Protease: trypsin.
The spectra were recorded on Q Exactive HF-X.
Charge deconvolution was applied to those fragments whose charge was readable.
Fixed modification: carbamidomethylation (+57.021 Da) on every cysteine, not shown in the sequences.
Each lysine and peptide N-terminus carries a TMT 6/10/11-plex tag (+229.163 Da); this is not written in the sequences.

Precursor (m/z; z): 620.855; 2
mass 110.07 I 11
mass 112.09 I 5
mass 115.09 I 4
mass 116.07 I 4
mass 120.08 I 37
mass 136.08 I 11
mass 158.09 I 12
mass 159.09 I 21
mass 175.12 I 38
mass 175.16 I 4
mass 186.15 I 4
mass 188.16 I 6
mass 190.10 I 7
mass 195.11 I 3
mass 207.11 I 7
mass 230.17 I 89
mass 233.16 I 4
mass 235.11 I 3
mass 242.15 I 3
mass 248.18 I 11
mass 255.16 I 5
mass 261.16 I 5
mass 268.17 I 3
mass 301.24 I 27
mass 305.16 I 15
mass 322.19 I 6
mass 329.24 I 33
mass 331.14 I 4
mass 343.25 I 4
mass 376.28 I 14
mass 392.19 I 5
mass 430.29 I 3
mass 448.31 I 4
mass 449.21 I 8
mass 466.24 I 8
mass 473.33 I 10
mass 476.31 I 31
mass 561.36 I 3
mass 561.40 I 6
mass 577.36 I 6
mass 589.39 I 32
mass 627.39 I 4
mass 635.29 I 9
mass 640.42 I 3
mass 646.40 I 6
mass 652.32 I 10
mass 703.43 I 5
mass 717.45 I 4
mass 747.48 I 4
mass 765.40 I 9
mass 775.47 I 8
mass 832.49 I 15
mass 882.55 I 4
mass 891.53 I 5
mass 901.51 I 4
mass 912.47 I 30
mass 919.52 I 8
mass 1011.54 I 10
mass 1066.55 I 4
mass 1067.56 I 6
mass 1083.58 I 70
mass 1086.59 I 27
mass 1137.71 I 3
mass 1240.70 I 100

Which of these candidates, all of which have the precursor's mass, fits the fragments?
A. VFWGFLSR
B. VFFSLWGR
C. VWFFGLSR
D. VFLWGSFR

D, that is, VFLWGSFR. How many b and y ions does each candidate match? 5 for A, 5 for B, 3 for C and 12 for D.

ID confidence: almost certain, 99%
Matched peaks: 1240.70 [p], 230.17 [cleaved tag], 175.12 [y1], 120.08 [immonium F], 329.24 [b1], 589.39 [b3], 476.31 [b2], 912.47 [y7], 301.24 [a1], 159.09 [immonium W], 832.49 [b5], 305.16 [y2-NH3], 158.09 [y1-NH3], 652.32 [y5], 765.40 [y6], 635.29 [y5-NH3], 919.52 [b6], 449.21 [y4-NH3], 466.24 [y4], 775.47 [b4], 207.11 [SF-CO internal], 322.19 [y2], 561.40 [a3], 261.16 [FL internal], 112.09 [immonium R-NH3], 891.53 [a6], 392.19 [y3-NH3], 448.31 [a2], 901.51 [b6-H2O], 331.14 [WGS internal], 233.16 [FL-CO internal], 747.48 [a4], 235.11 [SF internal]